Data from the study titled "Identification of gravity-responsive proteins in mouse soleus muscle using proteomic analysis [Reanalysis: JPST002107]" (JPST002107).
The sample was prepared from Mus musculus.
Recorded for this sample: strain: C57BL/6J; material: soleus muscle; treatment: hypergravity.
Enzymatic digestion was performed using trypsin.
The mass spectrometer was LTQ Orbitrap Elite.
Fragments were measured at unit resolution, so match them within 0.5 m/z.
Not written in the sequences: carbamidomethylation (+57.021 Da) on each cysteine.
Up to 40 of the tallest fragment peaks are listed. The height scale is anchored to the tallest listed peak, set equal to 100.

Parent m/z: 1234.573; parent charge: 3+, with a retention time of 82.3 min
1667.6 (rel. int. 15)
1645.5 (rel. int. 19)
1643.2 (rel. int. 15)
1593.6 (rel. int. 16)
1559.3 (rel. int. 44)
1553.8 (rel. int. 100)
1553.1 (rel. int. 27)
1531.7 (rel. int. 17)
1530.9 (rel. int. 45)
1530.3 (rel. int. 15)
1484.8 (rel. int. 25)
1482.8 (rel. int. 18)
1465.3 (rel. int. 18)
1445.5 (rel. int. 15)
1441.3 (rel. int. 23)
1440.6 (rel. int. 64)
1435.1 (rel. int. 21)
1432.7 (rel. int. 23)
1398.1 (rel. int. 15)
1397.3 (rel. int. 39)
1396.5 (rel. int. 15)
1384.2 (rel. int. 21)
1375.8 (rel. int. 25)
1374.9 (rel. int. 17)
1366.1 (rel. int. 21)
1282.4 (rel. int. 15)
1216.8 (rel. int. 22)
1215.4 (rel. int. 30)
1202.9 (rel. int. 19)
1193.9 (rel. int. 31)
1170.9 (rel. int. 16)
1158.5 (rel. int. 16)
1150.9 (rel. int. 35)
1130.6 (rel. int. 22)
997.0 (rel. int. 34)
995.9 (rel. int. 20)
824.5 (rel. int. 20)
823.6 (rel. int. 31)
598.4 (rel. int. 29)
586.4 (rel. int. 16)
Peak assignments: no ion series assigned
Best match: none found